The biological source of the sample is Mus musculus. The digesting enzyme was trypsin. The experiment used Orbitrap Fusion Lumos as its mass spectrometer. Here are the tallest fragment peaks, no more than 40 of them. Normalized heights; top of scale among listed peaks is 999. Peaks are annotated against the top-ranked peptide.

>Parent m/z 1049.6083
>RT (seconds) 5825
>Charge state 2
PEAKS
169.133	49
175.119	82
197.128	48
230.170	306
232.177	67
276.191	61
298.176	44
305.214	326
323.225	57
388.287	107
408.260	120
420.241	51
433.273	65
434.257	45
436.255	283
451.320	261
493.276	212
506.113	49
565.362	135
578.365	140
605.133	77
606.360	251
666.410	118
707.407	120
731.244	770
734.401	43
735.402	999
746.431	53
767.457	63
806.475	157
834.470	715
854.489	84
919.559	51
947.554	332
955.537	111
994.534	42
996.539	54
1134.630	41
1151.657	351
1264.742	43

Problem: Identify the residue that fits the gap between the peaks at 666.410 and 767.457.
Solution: Observed difference: 101.047. Matching residue: threonine (T). Residue mass: 101.048.

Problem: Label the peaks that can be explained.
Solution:
internal PV-CO 169.133
internal PV 197.128
internal PVT 298.176
whole tag 305.214
a(1) 408.260
b(1) 436.255
y(1) 451.320
b(2) 493.276
y(2) 565.362
a(3) 578.365
b(3) 606.360
y(3) 666.410
a(4) 707.407
b(4) 735.402
y(4) 767.457
a(5) 806.475
b(5) 834.470
y(5) 854.489
a(6) 919.559
b(6) 947.554
y(6) 955.537
y(8)-NH3 1134.630
y(8) 1151.657
y(9) 1264.742

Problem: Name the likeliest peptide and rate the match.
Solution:
1) (tmtpro)-MGLEVIPVTSTTNK(tmtpro), 99%